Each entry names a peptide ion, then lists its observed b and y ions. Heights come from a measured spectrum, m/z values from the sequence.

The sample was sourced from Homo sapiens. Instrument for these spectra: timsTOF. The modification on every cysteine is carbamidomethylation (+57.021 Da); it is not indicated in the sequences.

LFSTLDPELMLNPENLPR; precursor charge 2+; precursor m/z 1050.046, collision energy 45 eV
* 261.160; 23 <b2>
* 272.172; 56 <y2>
* 348.192; 25 <b3>
* 385.256; 15 <y3>
* 449.239; 11 <b4>
* 499.299; 16 <y4>
* 562.324; 28 <b5>
* 628.341; 21 <y5>
* 677.350; 100 <b6>
* 725.394; 79 <y6>
* 839.437; 29 <y7>
* 903.446; 25 <b8>
* 952.521; 25 <y8>
* 1016.530; 11 <b9>
* 1083.562; 15 <y9>
* 1147.570; 16 <b10>
* 1196.646; 22 <y10>
* 1260.654; 16 <b11>
* 1325.688; 12 <y11>
* 1374.697; 9 <b12>
* 1422.741; 32 <y12>
* 1537.768; 17 <y13>

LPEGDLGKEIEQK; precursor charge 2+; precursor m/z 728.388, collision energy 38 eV
* 211.144; 28 <b2>
* 275.171; 33 <y2>
* 340.187; 29 <b3>
* 397.208; 20 <b4>
* 404.214; 62 <y3>
* 512.235; 100 <b5>
* 517.298; 57 <y4>
* 625.319; 40 <b6>
* 646.341; 35 <y5>
* 682.341; 19 <b7>
* 774.436; 20 <y6>
* 810.436; 21 <b8>
* 831.457; 52 <y7>
* 939.478; 23 <b9>
* 944.541; 44 <y8>
* 1052.562; 26 <b10>
* 1059.568; 17 <y9>
* 1116.589; 46 <y10>
* 1181.605; 20 <b11>
* 1245.632; 43 <y11>
* 1309.663; 28 <b12>
* 1342.685; 33 <y12>

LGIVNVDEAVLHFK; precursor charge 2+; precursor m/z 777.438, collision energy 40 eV
* 284.197; 51 <b3>
* 294.181; 27 <y2>
* 383.265; 64 <b4>
* 431.240; 32 <y3>
* 497.308; 100 <b5>
* 544.324; 84 <y4>
* 596.377; 24 <b6>
* 643.393; 19 <y5>
* 711.404; 19 <b7>
* 714.430; 73 <y6>
* 840.446; 62 <b8>
* 843.472; 71 <y7>
* 911.483; 53 <b9>
* 958.499; 86 <y8>
* 1010.552; 43 <b10>
* 1057.568; 98 <y9>
* 1123.636; 32 <b11>
* 1171.611; 38 <y10>
* 1260.695; 23 <b12>
* 1270.679; 30 <y11>
* 1440.785; 24 <y13>

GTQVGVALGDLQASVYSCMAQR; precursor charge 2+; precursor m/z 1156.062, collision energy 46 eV
* 374.215; 100 <y3>
* 613.330; 45 <b7>
* 752.318; 93 <y6>
* 915.381; 45 <y7>
* 1011.547; 49 <b11>
* 1139.605; 55 <b12>
* 1210.643; 24 <b13>
* 1297.675; 79 <b14>
* 1396.743; 55 <b15>